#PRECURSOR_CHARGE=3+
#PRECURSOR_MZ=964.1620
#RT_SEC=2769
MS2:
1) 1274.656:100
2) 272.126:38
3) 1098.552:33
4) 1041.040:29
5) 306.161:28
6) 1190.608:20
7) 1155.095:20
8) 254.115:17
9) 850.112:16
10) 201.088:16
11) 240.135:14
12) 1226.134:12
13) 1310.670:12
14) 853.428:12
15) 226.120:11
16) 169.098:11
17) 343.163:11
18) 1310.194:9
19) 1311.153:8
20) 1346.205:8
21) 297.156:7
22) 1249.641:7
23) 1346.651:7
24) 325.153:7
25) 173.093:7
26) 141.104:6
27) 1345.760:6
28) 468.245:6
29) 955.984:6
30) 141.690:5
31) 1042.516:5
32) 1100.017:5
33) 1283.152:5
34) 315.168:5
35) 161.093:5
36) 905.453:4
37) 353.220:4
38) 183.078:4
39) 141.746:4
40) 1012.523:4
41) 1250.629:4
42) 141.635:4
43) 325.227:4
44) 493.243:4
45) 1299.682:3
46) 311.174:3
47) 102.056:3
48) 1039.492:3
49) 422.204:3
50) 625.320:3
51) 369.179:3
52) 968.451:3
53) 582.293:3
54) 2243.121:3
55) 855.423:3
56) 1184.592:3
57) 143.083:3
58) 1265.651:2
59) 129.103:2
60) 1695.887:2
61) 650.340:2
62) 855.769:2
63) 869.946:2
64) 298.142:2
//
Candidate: EAAAPAAIDGLTAFRGEPLADFTIADMR - near certain, 99%
Chemical formula: C127H200N34O41S
Error: +10.7 ppm
Explained intensity: 76%
Bonds covered: 18 of 27
Precursor neutral mass: 2889.464 Da
Fragment matches:
- 306.16: y2
- 853.43: y7
- 968.45: y8
- 1039.49: y9
- 1249.64: y11
- 625.32: y11²⁺
- 905.45: y16²⁺
- 955.98: y17²⁺
- 1012.52: y18²⁺
- 1041.04: y19²⁺
- 1098.55: y20²⁺
- 1155.10: y21²⁺
- 1190.61: y22²⁺
- 1226.13: y23²⁺
- 1274.66: y24²⁺
- 201.09: b2
- 272.13: b3
- 343.16: b4
- 582.29: b7
- 1299.68: b14
- 869.95: b18²⁺
- 1265.65: y24-H2O²⁺
- 183.08: b2-H2O
- 254.12: b3-H2O
- 325.15: b4-H2O
- 422.20: b5-H2O
- 493.24: b6-H2O
- 102.06: a1
- 173.09: a2
- 315.17: a4
- 141.10: internal AP-CO
- 143.08: internal AA
- 169.10: internal AP
- 240.14: internal AAP
- 311.17: internal AAAP
- 353.22: internal PAAI
- 468.25: internal PAAID

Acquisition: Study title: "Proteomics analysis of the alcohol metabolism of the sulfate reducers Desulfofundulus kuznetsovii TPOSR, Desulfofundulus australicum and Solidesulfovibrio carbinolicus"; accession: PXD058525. Mid-exponential cells pelleted, sonicated, reduced (DTT), urea-denatured, acrylamide-alkylated, protein aggregation capture on magnetic beads, on-bead trypsin digestion, C8 cleanup; label-free nLC-MS/MS on Orbitrap Exploris 480. Sample conditions: material: cells; genotype: wild type; treatment: electron donor: methanol; dose: 20 mM; medium: sulfate basal medium with cobalt and vitamin B12; time: mid-exponential phase. The sample was digested using trypsin. The mass spectrometer used was Orbitrap Exploris 480, with HCD as the fragmentation method.